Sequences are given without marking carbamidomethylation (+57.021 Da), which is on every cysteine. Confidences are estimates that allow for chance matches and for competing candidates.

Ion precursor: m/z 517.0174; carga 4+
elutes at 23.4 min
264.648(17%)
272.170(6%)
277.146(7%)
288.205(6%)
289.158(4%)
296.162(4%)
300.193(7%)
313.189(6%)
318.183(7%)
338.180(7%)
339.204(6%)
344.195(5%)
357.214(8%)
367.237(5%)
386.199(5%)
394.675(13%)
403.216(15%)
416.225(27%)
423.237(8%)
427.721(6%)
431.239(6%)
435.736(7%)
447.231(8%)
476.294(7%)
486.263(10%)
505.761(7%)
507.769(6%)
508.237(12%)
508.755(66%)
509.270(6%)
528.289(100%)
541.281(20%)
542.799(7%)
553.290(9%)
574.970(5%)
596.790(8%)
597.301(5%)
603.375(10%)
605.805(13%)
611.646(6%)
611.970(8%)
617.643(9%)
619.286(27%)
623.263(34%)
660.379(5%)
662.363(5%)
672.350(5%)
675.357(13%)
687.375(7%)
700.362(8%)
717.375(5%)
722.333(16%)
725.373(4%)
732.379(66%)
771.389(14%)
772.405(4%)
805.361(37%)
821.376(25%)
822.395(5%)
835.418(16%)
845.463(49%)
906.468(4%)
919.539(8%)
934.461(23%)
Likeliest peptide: TLEGHEQSVLTVAFHPSGR
Confidence: very likely
Other candidates: none
Modified residues: none; Calculated monoisotopic mass: 2064.0389 Da; Precursor mass error: +0.8 ppm; Bonds covered: 9 of 18; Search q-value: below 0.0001; Source protein: WD domain G-beta repeat protein (MXAN_1658, Q1DBR3); Taxon: Myxococcus xanthus; Precursor neutral mass: 2064.040 Da; Order not fixed by the main ion series: T1-L2, E3-V9, P16-S17, G18-R19
Annotation: 416.225 (y4), 553.290 (y5), 277.146 (y5^2+), 700.362 (y6), 771.389 (y7), 386.199 (y7^2+), 435.736 (y8^2+), 486.263 (y9^2+), 542.799 (y10^2+), 617.643 (y17^3+), 611.970 (b17^3+)
Probable co-eluting peptide: SVLGFPGAQR, charge 2, m/z 516.29; its peaks: 300.193 (b3), 357.214 (b4), 431.239 (y4), 528.289 (y5), 675.357 (y6), 732.379 (y7), 845.463 (y8)

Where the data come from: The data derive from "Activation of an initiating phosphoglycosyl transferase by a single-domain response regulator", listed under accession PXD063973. Species: Myxococcus xanthus DK 1622. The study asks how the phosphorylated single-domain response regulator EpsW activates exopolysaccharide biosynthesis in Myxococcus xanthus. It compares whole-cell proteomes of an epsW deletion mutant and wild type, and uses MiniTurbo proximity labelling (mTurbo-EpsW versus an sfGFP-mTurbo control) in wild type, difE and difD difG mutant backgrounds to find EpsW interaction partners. Sample details: strain: DK1622 background; material: cells. Cleaved with trypsin. Instrument: Orbitrap Exploris 480, HCD.